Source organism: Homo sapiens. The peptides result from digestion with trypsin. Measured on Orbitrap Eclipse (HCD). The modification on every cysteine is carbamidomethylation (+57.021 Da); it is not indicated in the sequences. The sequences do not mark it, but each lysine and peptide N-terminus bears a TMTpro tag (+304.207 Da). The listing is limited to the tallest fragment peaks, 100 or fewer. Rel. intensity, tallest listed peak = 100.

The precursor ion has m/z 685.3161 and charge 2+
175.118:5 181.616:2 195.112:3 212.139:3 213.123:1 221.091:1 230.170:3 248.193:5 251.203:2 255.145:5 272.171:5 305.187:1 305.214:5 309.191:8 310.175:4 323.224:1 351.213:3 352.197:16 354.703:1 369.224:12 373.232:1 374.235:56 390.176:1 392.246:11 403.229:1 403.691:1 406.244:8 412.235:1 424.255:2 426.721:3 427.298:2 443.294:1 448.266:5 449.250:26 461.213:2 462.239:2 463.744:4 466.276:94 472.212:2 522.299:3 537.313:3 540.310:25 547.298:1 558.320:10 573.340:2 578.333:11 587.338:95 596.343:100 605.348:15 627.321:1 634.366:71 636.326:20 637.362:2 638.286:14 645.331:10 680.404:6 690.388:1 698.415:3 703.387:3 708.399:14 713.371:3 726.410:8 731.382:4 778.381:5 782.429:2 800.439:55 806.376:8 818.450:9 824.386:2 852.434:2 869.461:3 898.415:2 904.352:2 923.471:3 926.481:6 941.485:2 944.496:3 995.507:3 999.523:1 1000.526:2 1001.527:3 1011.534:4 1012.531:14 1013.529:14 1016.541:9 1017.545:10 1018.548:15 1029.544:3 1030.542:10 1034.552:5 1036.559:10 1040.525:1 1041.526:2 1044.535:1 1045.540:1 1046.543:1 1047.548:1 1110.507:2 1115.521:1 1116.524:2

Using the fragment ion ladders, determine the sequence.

The neutral mass is 1368.618 Da for the 2+ precursor at m/z 685.3161.

Start at 19.018 (water plus a proton) and follow the y series from the C-terminus:
y1 175.118: +156.100 = R
y2 272.171: +97.053 = P
y3 369.224: +97.053 = P
y4 466.276: +97.052 = P
y5 537.313: +71.037 = A
y6 634.366: +97.053 = P
y? 898.415: +264.049 = a gap, left open
MH+ exceeds the last y ion by 471.21, corresponding to S(+79.97) with the terminal +304.21

For the b series, read from the N-terminus and start from a proton (1.007):
b1 472.212: +471.205 = S(+79.97) with the terminal +304.21
b? 904.352: +432.140 = a gap, left open

Reading, N- to C-terminus: S(+79.97)<264.049>PAPPPR (unresolved stretches are given as masses).

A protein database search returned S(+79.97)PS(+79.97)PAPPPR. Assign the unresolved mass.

264.049 Da is PS(+79.97), whose residues add up to 264.051.
Whole peptide: calculated 1368.616 Da, measured 1368.618.

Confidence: very high, 99%
Assignments: 175.118 -> y1 | 272.171 -> y2 | 369.224 -> y3 | 466.276 -> y4 | 537.313 -> y5 | 634.366 -> y6 | 898.415 -> y8 | 472.212 -> b1 | 904.352 -> b5 | 255.145 -> y2-NH3 | 351.213 -> y3-H2O | 352.197 -> y3-NH3 | 448.266 -> y4-H2O | 449.250 -> y4-NH3 | 703.387 -> y7-H3PO4 | 800.439 -> y8-H3PO4 | 638.286 -> b3-H3PO4 | 806.376 -> b5-H3PO4 | 636.326 -> p-H3PO4^2 | 305.214 -> intact tag